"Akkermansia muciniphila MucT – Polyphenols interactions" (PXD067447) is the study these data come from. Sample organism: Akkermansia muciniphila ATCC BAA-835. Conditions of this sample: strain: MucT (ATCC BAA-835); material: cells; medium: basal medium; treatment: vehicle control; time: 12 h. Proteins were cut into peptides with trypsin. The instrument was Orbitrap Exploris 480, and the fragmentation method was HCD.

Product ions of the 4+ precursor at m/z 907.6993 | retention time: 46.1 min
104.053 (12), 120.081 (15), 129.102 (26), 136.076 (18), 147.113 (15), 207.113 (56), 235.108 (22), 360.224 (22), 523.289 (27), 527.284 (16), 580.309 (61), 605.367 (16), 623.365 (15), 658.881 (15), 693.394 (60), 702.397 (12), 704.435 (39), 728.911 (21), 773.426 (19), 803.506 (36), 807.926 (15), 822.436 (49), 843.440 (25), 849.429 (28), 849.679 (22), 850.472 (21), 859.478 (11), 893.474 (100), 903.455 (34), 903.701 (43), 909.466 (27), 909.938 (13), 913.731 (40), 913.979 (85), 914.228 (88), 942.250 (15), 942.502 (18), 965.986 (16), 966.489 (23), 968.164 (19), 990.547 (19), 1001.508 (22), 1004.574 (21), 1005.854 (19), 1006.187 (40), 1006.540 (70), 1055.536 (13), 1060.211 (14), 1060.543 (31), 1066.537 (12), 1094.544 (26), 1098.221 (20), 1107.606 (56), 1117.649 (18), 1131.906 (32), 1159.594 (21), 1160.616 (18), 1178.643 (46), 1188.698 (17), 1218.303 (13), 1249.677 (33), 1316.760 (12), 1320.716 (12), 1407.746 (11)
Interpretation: SFTNYIARFPDKGEANMAAVLYDRAFNYLNR
Confidence: probable
Modified residues: none; Formula: C164H243N45O47S; Calculated monoisotopic mass: 3626.7729 Da; Mass error: -1.3 ppm; Explained intensity: 30%; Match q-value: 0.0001; From protein: Tetratricopeptide TPR_2 repeat protein (Amuc_0544, B2UP12); Position in protein: 518-548; Neutral mass: 3626.768 Da; Order not shown by the fragments: S1-F2, A7-K12, G13-E14, N16-M17, A19-D23, R24-R31
Ions assigned:
- 207.113: a(2)
- 903.701: parent-NH3^4 M+1
- 1006.187: y(26)^3 M+1
- 903.455: parent-NH3^4
- 1131.906: y(29)^3
- 1060.543: y(27)^3 M+1
- 849.429: b(15)^2
- 1094.544: y(19)^2
- 843.440: y(14)^2
- 966.489: y(16)^2 M+1
- 1001.508: y(17)^2
- 235.108: b(2)
- 1098.221: y(28)^3
- 1005.854: y(26)^3
- 968.164: y(25)^3
- 136.076: immonium Y
- 965.986: y(16)^2
- 527.284: y(8)^2
- 807.926: y(13)^2
- 120.081: immonium F
- 1060.211: y(27)^3
- 104.053: immonium M
Probable co-eluting peptide: KYTVLVVGSGLAGASAAATLAELGYNVK/3 at m/z 908.51, with y(1) 147.113, y(3) 360.224, y(4) 523.289, y(5) 580.309, b(5) 605.367, y(6) 693.394, b(6) 704.435, b(7) 803.506, y(7) 822.436, y(8) 893.474, y(10) 1107.606, y(11) 1178.643, b(12) 1188.698, b(14) 1316.760, y(13) 1320.716